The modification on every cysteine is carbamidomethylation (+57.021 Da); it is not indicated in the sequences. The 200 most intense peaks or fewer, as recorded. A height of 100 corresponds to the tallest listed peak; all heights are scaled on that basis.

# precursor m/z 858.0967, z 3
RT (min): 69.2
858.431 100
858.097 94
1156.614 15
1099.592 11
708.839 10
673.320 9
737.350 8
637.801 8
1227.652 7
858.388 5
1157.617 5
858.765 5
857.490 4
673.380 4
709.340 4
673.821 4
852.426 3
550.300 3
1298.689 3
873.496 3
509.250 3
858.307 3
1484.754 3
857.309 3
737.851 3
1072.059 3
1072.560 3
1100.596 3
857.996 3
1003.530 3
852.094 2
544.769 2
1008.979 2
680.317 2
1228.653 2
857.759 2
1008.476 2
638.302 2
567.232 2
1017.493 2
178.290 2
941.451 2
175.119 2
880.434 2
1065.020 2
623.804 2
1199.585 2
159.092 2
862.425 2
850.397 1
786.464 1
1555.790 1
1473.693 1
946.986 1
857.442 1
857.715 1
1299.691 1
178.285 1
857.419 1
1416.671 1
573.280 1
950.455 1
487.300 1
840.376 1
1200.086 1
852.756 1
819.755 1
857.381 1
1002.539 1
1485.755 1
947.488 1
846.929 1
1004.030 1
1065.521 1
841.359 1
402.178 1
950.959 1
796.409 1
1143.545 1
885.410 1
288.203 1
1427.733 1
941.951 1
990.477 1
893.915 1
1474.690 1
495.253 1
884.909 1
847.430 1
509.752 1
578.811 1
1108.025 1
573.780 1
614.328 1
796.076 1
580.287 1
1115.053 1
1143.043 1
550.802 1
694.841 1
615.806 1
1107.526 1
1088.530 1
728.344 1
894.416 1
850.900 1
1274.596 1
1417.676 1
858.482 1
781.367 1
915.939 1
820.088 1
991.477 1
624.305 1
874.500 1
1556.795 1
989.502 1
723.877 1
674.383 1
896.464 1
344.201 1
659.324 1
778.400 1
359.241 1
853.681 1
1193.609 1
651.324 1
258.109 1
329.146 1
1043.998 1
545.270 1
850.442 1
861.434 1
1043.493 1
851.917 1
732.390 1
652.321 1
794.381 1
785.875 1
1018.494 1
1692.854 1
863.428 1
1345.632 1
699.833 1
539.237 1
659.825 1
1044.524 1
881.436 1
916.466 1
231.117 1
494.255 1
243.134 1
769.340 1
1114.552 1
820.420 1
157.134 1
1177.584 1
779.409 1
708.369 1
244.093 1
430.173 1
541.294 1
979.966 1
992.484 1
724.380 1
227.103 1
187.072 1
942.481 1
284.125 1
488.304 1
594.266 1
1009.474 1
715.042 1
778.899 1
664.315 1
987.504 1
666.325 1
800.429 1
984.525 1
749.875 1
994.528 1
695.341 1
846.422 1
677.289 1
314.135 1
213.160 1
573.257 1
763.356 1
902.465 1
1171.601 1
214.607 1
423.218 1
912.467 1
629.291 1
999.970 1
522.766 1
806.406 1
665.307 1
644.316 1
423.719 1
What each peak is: 175.119 y1; 288.203 y2; 359.241 y3; 487.300 y4; 673.380 y5; 786.464 y6; 873.496 y7; 1002.539 y8; 1099.592 y9; 550.300 y9^2; 1156.614 y10; 578.811 y10^2; 1227.652 y11; 614.328 y11^2; 1298.689 y12; 1427.733 y13; 1484.754 y14; 1555.790 y15; 778.400 y15^2; 1692.854 y16; 846.929 y16^2; 896.464 y17^2; 946.986 y18^2; 1003.530 y19^2; 1072.059 y20^2; 1193.609 y22^2; 796.076 y22^3; 819.755 y23^3; 187.072 b2; 244.093 b3; 430.173 b4; 567.232 b5; 680.317 b6; 781.367 b7; 880.434 b8; 1017.493 b9; 509.250 b9^2; 1088.530 b10; 544.769 b10^2; 573.280 b11^2; 1274.596 b12; 637.801 b12^2; 1345.632 b13; 673.320 b13^2; 1416.671 b14; 708.839 b14^2; 1473.693 b15; 737.350 b15^2; 785.875 b16^2; 850.397 b17^2; 893.915 b18^2; 950.455 b19^2; 1043.493 b20^2; 1107.526 b21^2; 1143.043 b22^2; 1199.585 b23^2; 984.525 y8-H2O; 541.294 y9-H2O^2; 994.528 y19-H2O^2; 763.356 b7-H2O; 862.425 b8-H2O; 664.315 b13-H2O^2; 699.833 b14-H2O^2; 728.344 b15-H2O^2; 884.909 b18-H2O^2; 941.451 b19-H2O^2; 402.178 a4; 539.237 a5; 652.321 a6; 989.502 a9; 852.094 precursor-H2O^3; 858.097 precursor^3; 227.103 int(PE); 258.109 int(AGE); 284.125 int(GPE); 314.135 int(PES); 329.146 int(AGEA); 494.255 int(GWHI); 159.092 imm W; 488.304 y4 iso1; 509.752 b9^2 iso1; 545.270 b10^2 iso1; 550.802 y9^2 iso1; 573.780 b11^2 iso1; 638.302 b12^2 iso1; 673.821 b13^2 iso1; 674.383 y5 iso1; 709.340 b14^2 iso1; 737.851 b15^2 iso1; 778.899 y15^2 iso1; 796.409 y22^3 iso1; 820.088 y23^3 iso1; 820.420 y23^3 iso2; 847.430 y16^2 iso1; 850.900 b17^2 iso1; 852.426 precursor-H2O^3 iso1; 852.756 precursor-H2O^3 iso2; 858.431 precursor^3 iso1; 858.765 precursor^3 iso2; 863.428 b8-H2O iso1; 874.500 y7 iso1; 881.436 b8 iso1; 885.410 b18-H2O^2 iso1; 894.416 b18^2 iso1; 941.951 b19-H2O^2 iso1; 947.488 y18^2 iso1; 950.959 b19^2 iso1; 1004.030 y19^2 iso1; 1018.494 b9 iso1; 1043.998 b20^2 iso1; 1072.560 y20^2 iso1; 1100.596 y9 iso1; 1108.025 b21^2 iso1; 1143.545 b22^2 iso1; 1157.617 y10 iso1; 1200.086 b23^2 iso1; 1228.653 y11 iso1; 1299.691 y12 iso1; 1417.676 b14 iso1; 1474.690 b15 iso1; 1485.755 y14 iso1; 1556.795 y15 iso1
Leading candidate: DAGWHITVHAGEAAGPESIWQAIR
Match probability: 99%
Modifications: none | Formula: C115H170N34O34 | Mass error: +2.5 ppm | Cleavages seen: 23 of 23 | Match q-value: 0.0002 | From protein: Adenosine deaminase (add, Q8X661) | Protein positions: 189-212

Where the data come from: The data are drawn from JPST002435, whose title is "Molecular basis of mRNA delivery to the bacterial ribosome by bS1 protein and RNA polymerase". Organism(s): Escherichia coli. enzyme=trypsin. Acquisition details: instrument Orbitrap Fusion Lumos, fragmentation HCD.